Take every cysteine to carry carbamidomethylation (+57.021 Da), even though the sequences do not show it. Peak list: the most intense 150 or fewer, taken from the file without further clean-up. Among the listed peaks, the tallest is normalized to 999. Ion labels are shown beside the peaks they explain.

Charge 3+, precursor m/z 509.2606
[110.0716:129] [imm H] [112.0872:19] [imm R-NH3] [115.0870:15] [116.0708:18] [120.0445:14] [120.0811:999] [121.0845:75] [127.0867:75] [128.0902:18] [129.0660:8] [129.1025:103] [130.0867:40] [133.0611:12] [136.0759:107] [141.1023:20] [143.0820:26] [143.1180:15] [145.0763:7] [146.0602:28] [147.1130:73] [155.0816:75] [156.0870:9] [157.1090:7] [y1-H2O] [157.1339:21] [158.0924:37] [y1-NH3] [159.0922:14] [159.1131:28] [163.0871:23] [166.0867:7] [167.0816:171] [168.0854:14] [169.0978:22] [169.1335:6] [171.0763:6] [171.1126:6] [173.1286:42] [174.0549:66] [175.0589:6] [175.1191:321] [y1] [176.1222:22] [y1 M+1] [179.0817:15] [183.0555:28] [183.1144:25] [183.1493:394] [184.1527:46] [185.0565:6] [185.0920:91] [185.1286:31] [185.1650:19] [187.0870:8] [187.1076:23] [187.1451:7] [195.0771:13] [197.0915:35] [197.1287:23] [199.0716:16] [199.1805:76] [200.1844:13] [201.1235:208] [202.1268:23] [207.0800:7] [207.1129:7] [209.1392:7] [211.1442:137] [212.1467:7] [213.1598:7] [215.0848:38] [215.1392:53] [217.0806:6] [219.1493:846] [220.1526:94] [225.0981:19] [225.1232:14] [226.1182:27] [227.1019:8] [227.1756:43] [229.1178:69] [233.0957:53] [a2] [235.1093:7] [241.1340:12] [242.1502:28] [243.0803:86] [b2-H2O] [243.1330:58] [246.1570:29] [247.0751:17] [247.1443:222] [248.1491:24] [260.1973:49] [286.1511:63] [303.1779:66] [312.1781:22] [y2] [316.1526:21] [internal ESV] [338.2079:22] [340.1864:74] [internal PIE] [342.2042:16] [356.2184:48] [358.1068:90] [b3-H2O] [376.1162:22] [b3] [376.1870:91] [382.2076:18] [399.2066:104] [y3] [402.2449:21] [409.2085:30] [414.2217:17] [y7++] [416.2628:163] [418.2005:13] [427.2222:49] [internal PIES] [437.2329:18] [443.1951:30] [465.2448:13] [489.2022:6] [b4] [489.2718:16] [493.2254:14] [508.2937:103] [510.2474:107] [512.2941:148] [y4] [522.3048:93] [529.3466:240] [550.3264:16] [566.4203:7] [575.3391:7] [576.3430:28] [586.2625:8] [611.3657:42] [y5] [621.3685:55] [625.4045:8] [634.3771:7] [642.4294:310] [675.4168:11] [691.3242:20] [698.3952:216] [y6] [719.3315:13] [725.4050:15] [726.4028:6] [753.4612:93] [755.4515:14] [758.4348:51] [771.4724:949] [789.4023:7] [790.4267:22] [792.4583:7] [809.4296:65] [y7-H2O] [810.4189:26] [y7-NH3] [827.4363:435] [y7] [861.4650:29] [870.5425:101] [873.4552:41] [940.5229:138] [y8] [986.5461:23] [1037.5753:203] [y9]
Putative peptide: EMDIPIESVISHR, 99%
Chemical formula: C65H108N18O22S
Precursor error: -0.4 ppm

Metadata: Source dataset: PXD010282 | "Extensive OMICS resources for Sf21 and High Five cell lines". Organisms in this study: Spodoptera frugiperda and Trichoplusia ni. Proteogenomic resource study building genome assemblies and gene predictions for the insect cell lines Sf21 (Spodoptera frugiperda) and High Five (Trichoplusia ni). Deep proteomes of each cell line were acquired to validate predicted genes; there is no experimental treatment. enzyme=trypsin. The peak lists were processed by MaxQuant, which moves fragments of known charge to their 1+ m/z.